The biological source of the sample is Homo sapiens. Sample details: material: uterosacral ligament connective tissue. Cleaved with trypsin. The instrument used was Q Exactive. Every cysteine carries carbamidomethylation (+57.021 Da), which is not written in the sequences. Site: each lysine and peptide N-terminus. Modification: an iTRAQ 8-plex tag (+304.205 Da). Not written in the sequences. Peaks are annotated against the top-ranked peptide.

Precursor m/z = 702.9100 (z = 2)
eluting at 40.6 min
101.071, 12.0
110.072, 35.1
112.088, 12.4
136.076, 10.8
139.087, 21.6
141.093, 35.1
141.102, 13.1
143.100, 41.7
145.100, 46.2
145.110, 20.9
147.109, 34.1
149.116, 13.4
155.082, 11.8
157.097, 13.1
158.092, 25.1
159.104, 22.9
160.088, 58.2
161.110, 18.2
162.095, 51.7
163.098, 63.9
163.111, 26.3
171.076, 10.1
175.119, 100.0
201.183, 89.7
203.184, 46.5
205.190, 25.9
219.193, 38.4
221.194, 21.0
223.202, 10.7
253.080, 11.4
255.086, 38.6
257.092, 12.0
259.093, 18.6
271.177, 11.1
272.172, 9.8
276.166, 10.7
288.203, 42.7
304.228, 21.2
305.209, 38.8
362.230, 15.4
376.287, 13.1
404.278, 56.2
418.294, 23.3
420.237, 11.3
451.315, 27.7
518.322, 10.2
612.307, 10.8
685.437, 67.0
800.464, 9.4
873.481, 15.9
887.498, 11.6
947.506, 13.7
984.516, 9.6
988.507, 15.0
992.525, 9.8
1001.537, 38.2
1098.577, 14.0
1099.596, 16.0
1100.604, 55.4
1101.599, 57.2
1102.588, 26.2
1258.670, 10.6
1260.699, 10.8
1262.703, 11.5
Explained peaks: 112.088 is R-NH3 immonium | 158.092 is y(1)-NH3 | 175.119 is y(1) | 271.177 is y(2)-NH3 | 288.203 is y(2) | 376.287 is a(1) | 404.278 is b(1) | 518.322 is b(2) | 685.437 is y(7) | 800.464 is y(8) | 887.498 is y(9) | 947.506 is b(7) | 984.516 is y(10)-NH3 | 1001.537 is y(10) | 1099.596 is b(9)-H2O | 1100.604 is b(9)-NH3 | 1101.599 is b(9)-NH3 iso1
Proposed peptides:
1. VNSDGGLVALR: 0.99
Mods: only the fixed ones; Mass error: +1.1 ppm; Matched intensity: 32%; Protein match: Cadherin-13 (CDH13, P55290); Protein's organism: Homo sapiens; Order taken from the database: G5-L7, V8-A9